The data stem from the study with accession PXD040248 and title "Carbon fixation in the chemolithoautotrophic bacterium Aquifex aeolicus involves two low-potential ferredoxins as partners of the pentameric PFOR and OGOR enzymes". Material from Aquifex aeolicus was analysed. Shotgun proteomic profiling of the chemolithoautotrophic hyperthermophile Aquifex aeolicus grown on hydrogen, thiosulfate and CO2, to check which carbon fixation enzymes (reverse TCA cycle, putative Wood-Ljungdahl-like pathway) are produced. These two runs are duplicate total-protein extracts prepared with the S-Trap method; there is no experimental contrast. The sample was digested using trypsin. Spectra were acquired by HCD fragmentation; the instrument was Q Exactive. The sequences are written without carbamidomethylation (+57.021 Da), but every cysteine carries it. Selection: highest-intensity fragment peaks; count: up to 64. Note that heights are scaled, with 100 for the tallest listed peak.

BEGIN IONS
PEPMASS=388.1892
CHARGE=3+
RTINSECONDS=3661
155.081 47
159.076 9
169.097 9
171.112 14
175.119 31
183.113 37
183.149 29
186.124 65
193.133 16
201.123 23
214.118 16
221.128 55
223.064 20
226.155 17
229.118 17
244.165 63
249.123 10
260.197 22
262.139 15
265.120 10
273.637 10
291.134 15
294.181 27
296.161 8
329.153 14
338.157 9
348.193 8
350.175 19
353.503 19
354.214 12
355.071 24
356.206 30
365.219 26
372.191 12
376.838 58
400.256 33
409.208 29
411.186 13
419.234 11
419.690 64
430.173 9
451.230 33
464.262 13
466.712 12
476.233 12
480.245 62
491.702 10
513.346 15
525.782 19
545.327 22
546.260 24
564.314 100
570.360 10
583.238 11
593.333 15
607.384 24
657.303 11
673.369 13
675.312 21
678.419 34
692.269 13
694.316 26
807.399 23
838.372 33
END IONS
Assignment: NPLYEHFDK (prob. 99%)
Chemical formula: C54H75N13O16; Calculated monoisotopic mass: 1161.5455 Da; Precursor error: +0.3 ppm; Matched intensity: 16%; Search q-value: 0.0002; Order not fixed by the main ion series: D8-K9
Fragment assignments:
m/z 262.139: y2
m/z 265.120: y4-17^2
m/z 273.637: y4^2
m/z 329.153: y5-18^2
m/z 338.157: y5^2
m/z 350.175: y8^3
m/z 409.208: y3
m/z 419.690: y6^2
m/z 476.233: y7^2
m/z 657.303: y5-18
m/z 675.312: y5
m/z 838.372: y6